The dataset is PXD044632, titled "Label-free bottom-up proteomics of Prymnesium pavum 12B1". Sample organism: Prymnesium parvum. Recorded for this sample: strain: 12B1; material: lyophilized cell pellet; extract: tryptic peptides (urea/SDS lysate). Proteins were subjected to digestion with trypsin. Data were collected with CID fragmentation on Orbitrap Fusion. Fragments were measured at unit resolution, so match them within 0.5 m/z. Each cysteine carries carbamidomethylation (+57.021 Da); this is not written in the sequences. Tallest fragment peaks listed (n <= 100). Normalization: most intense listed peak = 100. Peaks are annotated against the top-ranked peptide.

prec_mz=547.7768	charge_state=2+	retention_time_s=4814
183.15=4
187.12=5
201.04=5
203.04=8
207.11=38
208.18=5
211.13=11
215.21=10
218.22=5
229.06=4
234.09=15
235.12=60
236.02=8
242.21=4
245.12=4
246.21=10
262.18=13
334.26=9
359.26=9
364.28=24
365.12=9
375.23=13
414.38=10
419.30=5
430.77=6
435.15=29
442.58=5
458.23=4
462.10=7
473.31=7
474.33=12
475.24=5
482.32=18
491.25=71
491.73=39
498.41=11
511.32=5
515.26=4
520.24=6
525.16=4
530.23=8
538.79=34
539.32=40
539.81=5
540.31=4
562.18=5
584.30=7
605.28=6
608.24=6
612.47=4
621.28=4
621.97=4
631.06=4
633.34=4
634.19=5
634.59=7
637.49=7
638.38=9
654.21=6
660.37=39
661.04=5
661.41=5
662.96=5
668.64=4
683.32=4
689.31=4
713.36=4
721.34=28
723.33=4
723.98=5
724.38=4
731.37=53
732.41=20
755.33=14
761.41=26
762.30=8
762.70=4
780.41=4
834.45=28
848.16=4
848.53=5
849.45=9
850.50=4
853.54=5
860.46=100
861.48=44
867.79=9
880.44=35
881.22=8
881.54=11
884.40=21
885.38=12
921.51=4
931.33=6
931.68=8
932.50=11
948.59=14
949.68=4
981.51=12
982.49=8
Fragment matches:
mz,ion
246.21,y2 +VK
359.26,y3 +I
474.33,y4 +D
660.37,y5 +W
731.37,y6 +A
860.46,y7 +E
235.12,b2 +YA
364.28,b3 +E
435.15,b4 +A
621.28,b5 +W
849.45,b7 +DI
948.59,b8 +V
713.36,y6-H2O
207.11,a2
538.79,precursor-H2O++
475.24,y4 M+1
732.41,y6 M+1
850.50,b7 M+1
861.48,y7 M+1
949.68,b8 M+1
Best hit: YAEAWDIVK
Confidence: near certain, 99%
Alternative assignments: -
Mods: none
Molecular formula: C52H75N11O15
Calculated mass: 1093.5444 Da
Mass error: -4.9 ppm
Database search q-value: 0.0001
From protein: CTP synthase (AB1Y20_015170, A0AB34JXR5)
Location: 484-492
Protein's organism: Prymnesium parvum
Neutral mass: 1093.539 Da